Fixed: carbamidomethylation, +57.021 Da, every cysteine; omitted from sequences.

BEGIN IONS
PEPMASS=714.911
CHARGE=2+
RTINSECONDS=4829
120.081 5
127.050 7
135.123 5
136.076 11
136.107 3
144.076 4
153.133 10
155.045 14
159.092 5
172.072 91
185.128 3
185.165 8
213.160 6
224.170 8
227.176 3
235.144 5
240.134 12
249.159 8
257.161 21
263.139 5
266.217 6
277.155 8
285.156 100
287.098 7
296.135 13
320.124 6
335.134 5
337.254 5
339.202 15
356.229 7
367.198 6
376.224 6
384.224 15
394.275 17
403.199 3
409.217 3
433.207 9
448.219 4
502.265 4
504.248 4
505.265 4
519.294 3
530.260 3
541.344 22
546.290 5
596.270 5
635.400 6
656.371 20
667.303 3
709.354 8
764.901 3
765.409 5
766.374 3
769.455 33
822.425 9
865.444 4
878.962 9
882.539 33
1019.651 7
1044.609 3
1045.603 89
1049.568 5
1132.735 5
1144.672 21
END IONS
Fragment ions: imm F 120.081 | y1-H2O 135.123 | imm Y 136.076 | y1-NH3 136.107 | a2 144.076 | y1 153.133 | b2-NH3 155.045 | b2 172.072 | LA internal 185.128 | LV-CO internal 185.165 | LV internal 213.160 | y2 224.170 | II internal 227.176 | VY-CO internal 235.144 | YI-CO internal 249.159 | a3 257.161 | VY internal 263.139 | YI internal 277.155 | b3 285.156 | DFG internal 320.124 | y3 337.254 | a4 356.229 | b4-NH3 367.198 | y7-H2O²⁺ 376.224 | b4 384.224 | y4 394.275 | IDFG internal 433.207 | YIID internal 505.265 | b5-NH3 530.260 | y5 541.344 | y6 656.371 | y7 769.455 | y8 882.539 | y9 1045.603 | y10 1144.672
Peptide: GNLVYIIDFGLAK(+6.02)
Chance of being right: 99%
Monoisotopic mass: 1427.8120 Da; Share of listed intensity explained: 78%; Cleavages seen: 11 of 12; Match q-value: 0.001; Precursor neutral mass: 1427.807 Da

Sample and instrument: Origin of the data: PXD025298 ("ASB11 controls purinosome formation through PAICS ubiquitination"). In terms of species, the sample is from Homo sapiens. Experimental condition: material: kidney cells; treatment: proteasome inhibitor MG132; dose: 1 mM; time: 16 hours; medium: SILAC DMEM with 10% dialyzed fetal bovine serum; extract: K-ε-GG ubiquitin remnant peptide enrichment; method: SILAC (heavy Arg10/Lys6 vs light), Orbitrap Elite; silac mix: ASB11 overexpression (heavy) vs empty vector (light). Digestion: trypsin. Acquired with HCD fragmentation.